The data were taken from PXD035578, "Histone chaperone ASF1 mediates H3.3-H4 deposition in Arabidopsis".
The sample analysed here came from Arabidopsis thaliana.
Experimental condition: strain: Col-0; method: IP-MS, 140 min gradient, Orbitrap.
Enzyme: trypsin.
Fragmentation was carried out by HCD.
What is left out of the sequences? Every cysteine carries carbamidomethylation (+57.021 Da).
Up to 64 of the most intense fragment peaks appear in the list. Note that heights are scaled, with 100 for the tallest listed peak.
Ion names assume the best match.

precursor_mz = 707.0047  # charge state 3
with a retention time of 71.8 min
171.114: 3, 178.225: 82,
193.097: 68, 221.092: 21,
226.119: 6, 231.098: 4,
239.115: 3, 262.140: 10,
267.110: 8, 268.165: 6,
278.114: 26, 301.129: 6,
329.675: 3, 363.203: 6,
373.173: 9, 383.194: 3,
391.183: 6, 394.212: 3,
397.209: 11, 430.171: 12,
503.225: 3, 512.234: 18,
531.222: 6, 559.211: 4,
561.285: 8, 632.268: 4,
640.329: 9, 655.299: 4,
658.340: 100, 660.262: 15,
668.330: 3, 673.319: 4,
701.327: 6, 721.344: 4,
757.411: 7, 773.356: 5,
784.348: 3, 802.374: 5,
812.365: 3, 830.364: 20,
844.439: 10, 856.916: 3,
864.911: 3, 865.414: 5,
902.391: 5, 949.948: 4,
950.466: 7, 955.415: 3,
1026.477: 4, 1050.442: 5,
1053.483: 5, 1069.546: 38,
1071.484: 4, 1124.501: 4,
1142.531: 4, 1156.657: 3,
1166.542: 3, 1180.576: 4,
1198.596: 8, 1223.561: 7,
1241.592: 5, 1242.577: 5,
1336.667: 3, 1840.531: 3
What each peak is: 262.140 -> y2; 391.183 -> y3; 561.285 -> y5; 658.340 -> y6; 329.675 -> y6^2; 757.411 -> y7; 844.439 -> y8; 1069.546 -> y10; 1198.596 -> y11; 668.330 -> y12^2; 949.948 -> y17^2; 221.092 -> b2; 278.114 -> b3; 784.348 -> b7; 1050.442 -> b9; 864.911 -> b16^2; 373.173 -> y3-H2O; 640.329 -> y6-H2O; 1180.576 -> y11-H2O; 193.097 -> a2; 701.327 -> precursor-NH3^3; 171.114 -> int(GL); 226.119 -> int(PQ); 231.098 -> int(TE); 239.115 -> int(HE-CO); 267.110 -> int(HE); 268.165 -> int(PGL); 301.129 -> int(YH); 397.209 -> int(PGLE); 430.171 -> int(EYH); 512.234 -> int(PGLED); 531.222 -> int(TEYH); 559.211 -> int(EYHE); 865.414 -> b16^2 M+1
Potential peptides:
1) GYGLTEYHEPQSVPGLEDK, probability 99%
Modified residues: none; Chemical formula: C94H139N23O33; Monoisotopic mass: 2117.9906 Da; Mass error: +0.8 ppm; Share of listed intensity explained: 66%; Bonds covered: 11 of 18; Order taken from the database: G1-Y2, L4-Y7, P10-Q11, G15-L16, D18-K19